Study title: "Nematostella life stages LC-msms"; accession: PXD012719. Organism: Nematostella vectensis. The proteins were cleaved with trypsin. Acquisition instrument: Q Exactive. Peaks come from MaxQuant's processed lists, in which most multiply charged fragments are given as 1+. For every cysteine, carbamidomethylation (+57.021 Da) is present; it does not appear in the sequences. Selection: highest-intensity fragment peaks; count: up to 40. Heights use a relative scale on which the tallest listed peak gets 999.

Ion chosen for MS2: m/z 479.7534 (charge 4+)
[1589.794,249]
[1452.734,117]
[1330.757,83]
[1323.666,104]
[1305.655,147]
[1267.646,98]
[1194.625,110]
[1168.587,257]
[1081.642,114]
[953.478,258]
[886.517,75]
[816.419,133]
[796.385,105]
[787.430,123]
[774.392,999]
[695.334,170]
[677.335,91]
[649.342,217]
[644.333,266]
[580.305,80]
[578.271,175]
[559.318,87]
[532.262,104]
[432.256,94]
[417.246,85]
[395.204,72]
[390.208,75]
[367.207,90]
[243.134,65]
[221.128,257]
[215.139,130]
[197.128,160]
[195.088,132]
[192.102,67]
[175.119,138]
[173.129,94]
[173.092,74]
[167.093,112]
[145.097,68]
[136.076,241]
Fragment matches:
m/z 175.119: y(1)
m/z 390.208: y(4)
m/z 395.204: int(SIGH)
m/z 578.271: y(6)
m/z 649.342: b(7)
m/z 677.335: y(7)
m/z 774.392: y(8)
m/z 1168.587: y(12)
m/z 1267.646: y(13)
m/z 1452.734: y(16)
m/z 1589.794: y(17)
Best match: VNIHGGAVSIGHPVGMSGAR, 90%
Formula: C81H134N28O24S; Calculated monoisotopic mass: 1914.9846 Da; Precursor error: -0.1 ppm; Cleavages seen: 9 of 19; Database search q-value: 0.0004; Taxon: Nematostella vectensis